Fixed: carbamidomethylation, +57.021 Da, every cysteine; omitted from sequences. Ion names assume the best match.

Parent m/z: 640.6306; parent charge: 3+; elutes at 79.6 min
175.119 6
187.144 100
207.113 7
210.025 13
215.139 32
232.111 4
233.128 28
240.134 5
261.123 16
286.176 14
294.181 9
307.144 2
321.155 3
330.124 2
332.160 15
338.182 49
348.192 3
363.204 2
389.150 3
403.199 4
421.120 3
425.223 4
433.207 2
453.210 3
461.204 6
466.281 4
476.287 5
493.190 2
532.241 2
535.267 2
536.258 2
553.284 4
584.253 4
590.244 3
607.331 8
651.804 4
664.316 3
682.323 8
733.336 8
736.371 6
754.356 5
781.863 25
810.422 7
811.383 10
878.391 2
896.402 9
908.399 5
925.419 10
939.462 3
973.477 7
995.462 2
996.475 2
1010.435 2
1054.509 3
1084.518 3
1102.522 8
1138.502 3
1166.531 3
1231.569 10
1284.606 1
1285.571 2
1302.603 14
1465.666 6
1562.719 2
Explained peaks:
| m/z | ion |
|---|---|
| 175.119 | y1 +R |
| 338.182 | y2 +Y |
| 453.210 | y3 +D |
| 584.253 | y4 +M |
| 754.356 | y6 +IG |
| 811.383 | y7 +G |
| 925.419 | y8 +N |
| 363.204 | b3 +KAY |
| 476.287 | b4 +L |
| 607.331 | b5 +M |
| 736.371 | b6 +E |
| 896.402 | b7 +C |
| 995.462 | b8 +V |
| 1166.531 | b10 +NG |
| 321.155 | y2-NH3 |
| 908.399 | y8-NH3 |
| 878.391 | b7-H2O |
| 348.192 | AYL internal |
| 389.150 | ECV internal |
| 421.120 | MEC internal |
Likeliest peptide: KAYLMECVNGIGMDYR
P(correct): 0.99
Alternative assignments: none close
Molecular formula: C82H130N22O25S3
Theoretical neutral mass: 1918.8740 Da
Error: -2.1 ppm
Bonds covered: 12 of 15
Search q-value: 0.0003
Protein's organism: Salmo salar
Precursor neutral mass: 1918.870 Da
Probably co-isolated: TLAAPYAEEYKEQMFK, 3+, precursor 640.31. Ions: b2 215.139, b3 286.176, y2 294.181, y3 425.223, y4 553.284, y5 682.323, y6 810.422, y7 973.477, y8 1102.522, y9 1231.569, y10 1302.603, y11 1465.666, y12 1562.719

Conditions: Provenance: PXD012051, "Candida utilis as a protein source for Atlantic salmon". Sample origin: Salmo salar. Recorded for this sample: material: blood plasma. Digestion was done with trypsin. The measurements were made on Q Exactive.